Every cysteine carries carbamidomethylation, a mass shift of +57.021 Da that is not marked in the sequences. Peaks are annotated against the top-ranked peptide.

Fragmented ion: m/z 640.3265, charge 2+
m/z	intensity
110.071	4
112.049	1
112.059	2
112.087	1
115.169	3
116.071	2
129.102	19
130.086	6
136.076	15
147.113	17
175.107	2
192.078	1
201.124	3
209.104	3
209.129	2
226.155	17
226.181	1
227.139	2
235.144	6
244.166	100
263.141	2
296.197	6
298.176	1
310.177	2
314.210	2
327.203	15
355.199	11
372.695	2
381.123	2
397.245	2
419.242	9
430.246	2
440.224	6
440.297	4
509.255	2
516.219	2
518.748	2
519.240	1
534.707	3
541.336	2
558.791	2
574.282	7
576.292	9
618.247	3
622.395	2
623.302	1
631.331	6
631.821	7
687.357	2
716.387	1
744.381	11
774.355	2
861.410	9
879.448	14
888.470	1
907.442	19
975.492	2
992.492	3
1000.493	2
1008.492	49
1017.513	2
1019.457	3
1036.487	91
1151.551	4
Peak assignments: imm R-NH3 = 112.087 | y1-H2O = 129.102 | y1-NH3 = 130.086 | imm Y = 136.076 | y1 = 147.113 | y2-H2O = 226.155 | y2-NH3 = 227.139 | a2 = 235.144 | y2 = 244.166 | b2 = 263.141 | y3-H2O = 355.199 | b7 2+ = 372.695 | b3 = 419.242 | y9 2+ = 509.255 | b9 2+ = 518.748 | y4-NH3 = 519.240 | y10 2+ = 558.791 | prec-NH3 2+ = 631.821 | b6 = 687.357 | a7 = 716.387 | b7 = 744.381 | y8 = 861.410 | a8 = 879.448 | b8 = 907.442 | y9-NH3 = 1000.493 | a9 = 1008.492 | y9 = 1017.513 | b9-NH3 = 1019.457 | b9 = 1036.487
Leading candidate: YVRPGNGYEPK (prob. 99%)
Mods: none | Calculated monoisotopic mass: 1278.6357 Da | Mass error: +2.2 ppm | Matched intensity: 78% | Backbone bonds with an ion: 8 of 10 | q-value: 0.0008 | Protein: Glutathione peroxidase (gpx1b, A0A8M1N295) | Residues: 88-98 | Measured neutral mass: 1278.638 Da | Residues whose order the peaks leave open: P4-N6

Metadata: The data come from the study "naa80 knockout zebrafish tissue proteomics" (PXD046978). The sample was obtained from Danio rerio. Conditions of this sample: material: gut; genotype: wild type. Protease: trypsin. Fragment spectra were generated by HCD and measured on Orbitrap Exploris 480.